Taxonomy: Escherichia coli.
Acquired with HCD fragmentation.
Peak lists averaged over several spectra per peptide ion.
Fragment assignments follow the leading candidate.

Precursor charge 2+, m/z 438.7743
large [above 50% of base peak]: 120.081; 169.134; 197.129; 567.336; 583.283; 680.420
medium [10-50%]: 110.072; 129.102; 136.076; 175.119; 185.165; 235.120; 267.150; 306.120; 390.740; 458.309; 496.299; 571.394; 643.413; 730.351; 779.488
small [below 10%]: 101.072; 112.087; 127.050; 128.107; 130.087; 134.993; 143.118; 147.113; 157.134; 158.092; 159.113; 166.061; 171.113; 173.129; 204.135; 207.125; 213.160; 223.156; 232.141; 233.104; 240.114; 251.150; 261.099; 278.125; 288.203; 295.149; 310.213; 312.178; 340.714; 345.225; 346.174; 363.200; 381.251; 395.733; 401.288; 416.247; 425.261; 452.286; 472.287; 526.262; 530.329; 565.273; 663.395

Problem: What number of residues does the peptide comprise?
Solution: 8 residues.

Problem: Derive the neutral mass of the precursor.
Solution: It comes to 875.534 Da, via (m/z − 1.00728) × 2.

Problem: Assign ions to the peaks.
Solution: [(110.072, "imm(H)"), (112.087, "imm(R-NH3)"), (158.092, "y1-NH3+"), (169.134, "a2+"), (175.119, "y1+"), (185.165, "internal-VI-CO"), (197.129, "b2+"), (213.160, "internal-VI"), (223.156, "internal-IH-CO"), (251.150, "internal-IH"), (295.149, "y2-NH3+"), (310.213, "b3+"), (312.178, "y2+"), (340.714, "y6++"), (381.251, "b4+"), (425.261, "y3+"), (452.286, "b5+"), (496.299, "y4+"), (567.336, "y5+"), (663.395, "y6-NH3+"), (680.420, "y6+"), (779.488, "y7+")]

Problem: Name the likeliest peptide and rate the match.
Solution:
  PVIAAIHR (confident, 99%)

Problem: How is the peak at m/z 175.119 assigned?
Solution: The peak at m/z 175.119 belongs to y1+, i.e. the last residue (R), charge 1+.